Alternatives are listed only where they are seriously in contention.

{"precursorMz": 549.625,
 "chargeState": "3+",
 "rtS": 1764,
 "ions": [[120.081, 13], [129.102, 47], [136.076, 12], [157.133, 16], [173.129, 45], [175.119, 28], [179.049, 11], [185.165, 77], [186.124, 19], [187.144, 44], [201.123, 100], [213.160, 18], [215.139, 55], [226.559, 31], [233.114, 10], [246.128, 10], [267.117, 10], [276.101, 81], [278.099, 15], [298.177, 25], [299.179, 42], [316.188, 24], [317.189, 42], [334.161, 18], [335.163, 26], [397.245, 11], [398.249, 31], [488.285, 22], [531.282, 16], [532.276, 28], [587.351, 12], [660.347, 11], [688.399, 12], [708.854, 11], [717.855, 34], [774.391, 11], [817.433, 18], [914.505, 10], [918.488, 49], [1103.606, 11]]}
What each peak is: y1 +R at 175.119 | y4 +VVD at 488.285 | y5 +V at 587.351 | y6 +T at 688.399 | y7 +E at 817.433 | y8 +T at 918.488 | y10 +GK at 1103.606 | y12^2+ +SE at 660.347 | y13^2+ +D at 717.855 | y14^2+ +I at 774.391 | b2 +VI at 213.160 | y13-H2O^2+ at 708.854 | a2 at 185.165
Peptide candidates:
* VIDSEGKTETVVVDR | almost certain, 99%
PTMs: none
Chemical formula: C69H119N19O27
Intensity explained: 28%
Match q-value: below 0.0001
Protein match: Dihydrolipoyl dehydrogenase (Ferpe_0825, H9UBP8)
Protein's organism: Fervidobacterium pennivorans
Cleavage: one end was not made by the enzyme
Order not shown by the fragments: S4-E5, G6-K7, V12-D14

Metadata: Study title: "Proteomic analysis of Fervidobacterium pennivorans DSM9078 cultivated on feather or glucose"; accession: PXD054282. The specimen is from Fervidobacterium pennivorans DSM 9078. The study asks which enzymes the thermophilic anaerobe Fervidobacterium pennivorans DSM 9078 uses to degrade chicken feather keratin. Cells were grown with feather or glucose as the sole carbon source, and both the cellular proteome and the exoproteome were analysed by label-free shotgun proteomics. Sample conditions: strain: DSM 9078; genome: CP003260. The protein sample was treated with trypsin for digestion. Instrument of acquisition: Orbitrap Exploris 480.